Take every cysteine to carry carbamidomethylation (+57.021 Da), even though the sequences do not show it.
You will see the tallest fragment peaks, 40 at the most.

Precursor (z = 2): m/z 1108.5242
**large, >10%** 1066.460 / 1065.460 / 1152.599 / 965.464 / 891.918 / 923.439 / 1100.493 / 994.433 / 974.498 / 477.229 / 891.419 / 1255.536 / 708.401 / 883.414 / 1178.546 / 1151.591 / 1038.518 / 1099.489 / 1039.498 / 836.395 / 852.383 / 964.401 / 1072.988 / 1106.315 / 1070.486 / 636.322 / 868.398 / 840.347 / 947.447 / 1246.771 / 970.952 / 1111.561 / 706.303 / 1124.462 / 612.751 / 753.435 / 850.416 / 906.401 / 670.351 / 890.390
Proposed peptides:
* EEIPDNAVVAIPNDGTNEYR, probability 0.60
Peak identities: 1065.460 -> y_9, 1178.546 -> y_10, 1151.591 -> b_11, 1038.518 -> b_10, 868.398 -> b_8, 970.952 -> y_18-NH3 2+

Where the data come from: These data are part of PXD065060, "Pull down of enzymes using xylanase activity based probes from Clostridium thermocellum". Taxonomy: Acetivibrio thermocellus DSM 2360. Experimental condition: strain: DSM 2360; material: secretome; medium: MTC medium with cellobiose. Protease used: trypsin. Instrument for these spectra: timsTOF HT.